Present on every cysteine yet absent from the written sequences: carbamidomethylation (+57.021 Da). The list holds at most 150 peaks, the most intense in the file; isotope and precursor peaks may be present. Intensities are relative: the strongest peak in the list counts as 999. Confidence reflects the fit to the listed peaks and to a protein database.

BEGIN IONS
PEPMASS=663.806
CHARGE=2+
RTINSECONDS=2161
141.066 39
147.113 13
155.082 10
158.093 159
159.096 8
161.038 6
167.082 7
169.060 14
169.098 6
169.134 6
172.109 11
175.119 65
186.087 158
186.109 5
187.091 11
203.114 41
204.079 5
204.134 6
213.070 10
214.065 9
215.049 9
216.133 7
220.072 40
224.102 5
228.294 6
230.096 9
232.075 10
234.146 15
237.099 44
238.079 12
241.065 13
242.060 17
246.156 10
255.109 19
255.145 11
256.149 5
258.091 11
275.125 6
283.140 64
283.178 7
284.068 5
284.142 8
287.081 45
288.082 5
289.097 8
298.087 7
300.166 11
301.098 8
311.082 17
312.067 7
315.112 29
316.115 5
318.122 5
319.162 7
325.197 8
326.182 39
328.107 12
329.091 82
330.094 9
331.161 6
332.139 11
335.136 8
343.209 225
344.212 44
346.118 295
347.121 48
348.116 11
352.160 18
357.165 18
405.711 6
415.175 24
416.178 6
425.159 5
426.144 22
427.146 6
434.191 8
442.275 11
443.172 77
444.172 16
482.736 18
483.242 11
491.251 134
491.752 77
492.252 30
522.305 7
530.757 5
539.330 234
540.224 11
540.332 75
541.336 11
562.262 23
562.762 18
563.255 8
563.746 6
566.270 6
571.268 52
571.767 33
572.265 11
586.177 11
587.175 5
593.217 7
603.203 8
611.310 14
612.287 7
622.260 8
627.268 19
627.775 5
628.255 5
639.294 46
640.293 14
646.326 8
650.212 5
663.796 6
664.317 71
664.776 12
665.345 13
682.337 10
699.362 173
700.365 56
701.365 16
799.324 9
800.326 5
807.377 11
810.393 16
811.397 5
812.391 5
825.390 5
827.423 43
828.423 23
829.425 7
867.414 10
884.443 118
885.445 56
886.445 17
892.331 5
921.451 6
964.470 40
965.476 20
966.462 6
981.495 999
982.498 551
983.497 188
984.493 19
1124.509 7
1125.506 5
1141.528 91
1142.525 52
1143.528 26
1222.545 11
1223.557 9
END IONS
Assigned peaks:
| m/z | ion |
|---|---|
| 175.119 | y1 |
| 246.156 | y2 |
| 343.209 | y3 |
| 442.275 | y4 |
| 539.330 | y5 |
| 699.362 | y6 |
| 827.423 | y7 |
| 884.443 | y8 |
| 981.495 | y9 |
| 491.251 | y9²⁺ |
| 1141.528 | y10 |
| 571.268 | y10²⁺ |
| 186.087 | b2 |
| 346.118 | b3 |
| 443.172 | b4 |
| 628.255 | b6 |
| 325.197 | y3-H2O |
| 326.182 | y3-NH3 |
| 522.305 | y5-NH3 |
| 682.337 | y6-NH3 |
| 810.393 | y7-NH3 |
| 867.414 | y8-NH3 |
| 964.470 | y9-NH3 |
| 482.736 | y9-NH3²⁺ |
| 1124.509 | y10-NH3 |
| 169.060 | b2-NH3 |
| 328.107 | b3-H2O |
| 329.091 | b3-NH3 |
| 425.159 | b4-H2O |
| 426.144 | b4-NH3 |
| 158.093 | a2 |
| 318.122 | a3 |
| 415.175 | a4 |
| 155.082 | int(PG) |
| 169.098 | int(PA) |
| 204.079 | int(AC-CO) |
| 230.096 | int(CP-CO) |
| 232.075 | int(AC) |
| 258.091 | int(CP) |
| 283.140 | int(PGQ) |
| 289.097 | int(QC) |
| 315.112 | int(CPG) |
| 540.224 | int(PGQCP) |
| 639.294 | int(PGQCPV) |
| 159.096 | a2 isotope |
| 187.091 | b2 isotope |
| 284.142 | int(PGQ) isotope |
| 316.115 | int(CPG) isotope |
| 330.094 | b3-NH3 isotope |
| 344.212 | y3 isotope |
| 347.121 | b3 isotope |
| 416.178 | a4 isotope |
| 427.146 | b4-NH3 isotope |
| 444.172 | b4 isotope |
| 483.242 | y9-NH3²⁺ isotope |
| 491.752 | y9²⁺ isotope |
| 492.252 | y9²⁺ 2nd isotope |
| 540.332 | y5 isotope |
| 541.336 | y5 2nd isotope |
| 571.767 | y10²⁺ isotope |
| 572.265 | y10²⁺ 2nd isotope |
| 640.293 | int(PGQCPV) isotope |
| 700.365 | y6 isotope |
| 701.365 | y6 2nd isotope |
| 811.397 | y7-NH3 isotope |
| 828.423 | y7 isotope |
| 829.425 | y7 2nd isotope |
| 885.445 | y8 isotope |
| 886.445 | y8 2nd isotope |
| 965.476 | y9-NH3 isotope |
| 982.498 | y9 isotope |
| 983.497 | y9 2nd isotope |
| 984.493 | y9 3rd isotope |
| 1125.506 | y10-NH3 isotope |
| 1142.525 | y10 isotope |
| 1143.528 | y10 2nd isotope |
Likeliest peptide: NACPGQCPVPAR
Conf.: high
Not ruled out: nothing close
Modifications: only the fixed ones
Formula: C53H87N19O17S2
Monoisotopic mass: 1325.5969 Da
Backbone bonds with an ion: 10 of 11
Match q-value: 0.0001
Order not shown by the fragments: N1-A2

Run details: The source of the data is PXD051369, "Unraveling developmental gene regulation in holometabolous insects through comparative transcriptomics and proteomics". The sample was taken from Bombyx mori. Recorded for this sample: material: whole animal; time: egg, freshly laid (white); stage: egg. Digestion: trypsin. The measurements used Orbitrap Exploris 480 as the mass spectrometer and HCD for fragmentation.